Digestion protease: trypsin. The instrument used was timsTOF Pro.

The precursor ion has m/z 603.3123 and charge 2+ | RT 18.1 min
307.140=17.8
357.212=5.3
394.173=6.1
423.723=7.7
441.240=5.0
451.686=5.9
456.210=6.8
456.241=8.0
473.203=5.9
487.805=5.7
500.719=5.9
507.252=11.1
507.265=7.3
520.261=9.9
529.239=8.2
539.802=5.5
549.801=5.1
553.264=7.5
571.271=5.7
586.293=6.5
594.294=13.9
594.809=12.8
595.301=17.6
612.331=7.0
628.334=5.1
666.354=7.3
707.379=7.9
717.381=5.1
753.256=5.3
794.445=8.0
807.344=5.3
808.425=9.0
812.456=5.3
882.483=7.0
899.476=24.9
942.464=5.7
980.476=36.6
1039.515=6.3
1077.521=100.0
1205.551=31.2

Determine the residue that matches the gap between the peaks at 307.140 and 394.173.
Observed 87.033, residue mass 87.032, matched to serine (S).

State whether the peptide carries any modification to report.
Yes, the following: carbamidomethylation on C10.

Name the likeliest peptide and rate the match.
#1 KPGDTLSLSC(+57.02)K	99%

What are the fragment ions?
  307.14 y(2)
  394.17 y(3)
  441.24 b(9)-H2O(2+)
  507.27 y(4)
  571.27 PGDTLS internal
  594.29 y(5)
  594.81 p-NH3(2+)
  595.30 b(6)-NH3
  612.33 b(6)
  707.38 y(6)
  794.45 b(8)-H2O
  808.43 y(7)
  812.46 b(8)
  899.48 b(9)
  980.48 y(9)
  1077.52 y(10)

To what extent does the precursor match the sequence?
Since the calculated m/z is 603.3134, the error works out to -1.8 ppm.

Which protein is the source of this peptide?
Ig-like domain-containing protein (A0A8L0DNN6, Oncorhynchus mykiss), residues 33 to 43; number of other genes with the same peptide: 4.

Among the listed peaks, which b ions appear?
b6, b8 and b9.

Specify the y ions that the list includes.
y2, y3, y4, y5, y6, y7, y9 and y10.